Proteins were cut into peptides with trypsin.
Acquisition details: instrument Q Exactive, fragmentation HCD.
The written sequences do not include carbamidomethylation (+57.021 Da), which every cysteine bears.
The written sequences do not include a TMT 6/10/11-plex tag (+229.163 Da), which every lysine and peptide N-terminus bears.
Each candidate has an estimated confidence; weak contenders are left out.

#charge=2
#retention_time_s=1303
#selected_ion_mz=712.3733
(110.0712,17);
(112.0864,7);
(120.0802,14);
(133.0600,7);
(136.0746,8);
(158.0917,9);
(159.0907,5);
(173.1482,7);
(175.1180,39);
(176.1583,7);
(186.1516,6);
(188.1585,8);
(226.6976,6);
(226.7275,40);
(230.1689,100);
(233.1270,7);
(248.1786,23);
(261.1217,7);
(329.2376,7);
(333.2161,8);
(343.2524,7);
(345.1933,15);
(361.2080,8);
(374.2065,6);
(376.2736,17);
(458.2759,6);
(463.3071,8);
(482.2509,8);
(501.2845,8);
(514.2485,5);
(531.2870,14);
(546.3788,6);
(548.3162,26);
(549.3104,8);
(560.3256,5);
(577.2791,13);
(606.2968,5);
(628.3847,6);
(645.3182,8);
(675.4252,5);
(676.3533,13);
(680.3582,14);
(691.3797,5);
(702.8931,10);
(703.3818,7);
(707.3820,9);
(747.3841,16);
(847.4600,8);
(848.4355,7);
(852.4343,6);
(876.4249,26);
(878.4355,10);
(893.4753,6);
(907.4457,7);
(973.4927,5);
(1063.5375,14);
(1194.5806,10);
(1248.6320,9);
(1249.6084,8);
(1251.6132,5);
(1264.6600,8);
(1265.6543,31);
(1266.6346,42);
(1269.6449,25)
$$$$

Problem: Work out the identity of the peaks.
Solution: 175.1180: y1+ +R, 548.3162: y4+ +PYI, 847.4600: y7+ +VAE, 1063.5375: y9+ +SE, 361.2080: b1+ +M, 577.2791: b3+ +SE, 676.3533: b4+ +V, 747.3841: b5+ +A, 876.4249: b6+ +E, 973.4927: b7+ +P, 1249.6084: b9+ +YI, 158.0917: y1-NH3+, 531.2870: y4-NH3+, 333.2161: a1+, 848.4355: a6+, 374.2065: PYI internal, 112.0864: immonium R-NH3, 136.0746: immonium Y, 230.1689: cleaved tag, 549.3104: y4+ isotope

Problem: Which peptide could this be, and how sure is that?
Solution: {"MSEVAEPYIR": "99%"}

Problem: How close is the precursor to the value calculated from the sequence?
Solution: By calculation the m/z is 712.3763, which means an error of -4.2 ppm.

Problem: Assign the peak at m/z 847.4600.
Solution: The signal at m/z 847.4600 is annotated y7+: the last 7 residues (VAEPYIR), charge 1+.